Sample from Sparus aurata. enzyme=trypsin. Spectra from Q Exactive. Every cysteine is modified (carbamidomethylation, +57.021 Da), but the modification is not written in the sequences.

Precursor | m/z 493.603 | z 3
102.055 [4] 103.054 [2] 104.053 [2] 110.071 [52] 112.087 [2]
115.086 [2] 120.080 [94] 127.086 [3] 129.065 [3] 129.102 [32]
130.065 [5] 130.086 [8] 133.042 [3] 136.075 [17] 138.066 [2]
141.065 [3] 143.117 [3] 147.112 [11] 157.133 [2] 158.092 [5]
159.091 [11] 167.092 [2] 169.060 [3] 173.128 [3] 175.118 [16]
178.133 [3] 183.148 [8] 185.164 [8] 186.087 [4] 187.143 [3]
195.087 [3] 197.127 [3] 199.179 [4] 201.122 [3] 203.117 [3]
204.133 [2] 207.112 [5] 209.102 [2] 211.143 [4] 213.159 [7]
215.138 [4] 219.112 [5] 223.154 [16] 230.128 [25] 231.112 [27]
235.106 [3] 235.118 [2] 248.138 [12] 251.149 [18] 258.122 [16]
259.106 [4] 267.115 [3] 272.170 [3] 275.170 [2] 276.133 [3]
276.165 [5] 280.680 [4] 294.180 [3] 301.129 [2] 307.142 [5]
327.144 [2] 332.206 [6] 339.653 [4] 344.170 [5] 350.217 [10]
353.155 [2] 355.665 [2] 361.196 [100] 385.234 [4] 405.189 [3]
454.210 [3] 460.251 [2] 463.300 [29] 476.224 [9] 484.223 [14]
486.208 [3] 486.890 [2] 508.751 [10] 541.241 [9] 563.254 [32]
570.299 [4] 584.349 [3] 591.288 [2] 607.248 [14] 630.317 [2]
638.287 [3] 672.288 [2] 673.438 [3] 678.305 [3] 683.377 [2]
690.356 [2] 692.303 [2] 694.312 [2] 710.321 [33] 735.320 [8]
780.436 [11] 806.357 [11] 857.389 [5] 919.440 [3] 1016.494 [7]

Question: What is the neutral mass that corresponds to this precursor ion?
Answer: Mass (neutral) 1477.787 Da, computed as (m/z − 1.00728) × 3.

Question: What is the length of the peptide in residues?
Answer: 13 residues long.

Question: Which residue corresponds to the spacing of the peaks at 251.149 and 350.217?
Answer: The gap is 99.068, which matches valine (V), residue mass 99.068.

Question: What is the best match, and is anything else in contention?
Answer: HLVLPLAGHSFCK 0.99

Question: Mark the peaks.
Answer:
H immonium: 110.071
F immonium: 120.080
y1-H2O: 129.102
y1-NH3: 130.086
C(cam) immonium: 133.042
y1: 147.112
a2: 223.154
b2: 251.149
b5++: 280.680
y2: 307.142
b3-H2O: 332.206
y5++: 339.653
b3: 350.217
internal AGHS: 353.155
y3: 454.210
b4: 463.300
y9++: 508.751
y4: 541.241
b6: 673.438
y5: 678.305
y6: 735.320
y7: 806.357
y8: 919.440
y9: 1016.494

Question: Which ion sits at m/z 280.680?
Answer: Peak m/z 280.680 -> b5++: the first 5 residues (HLVLP), charge 2+.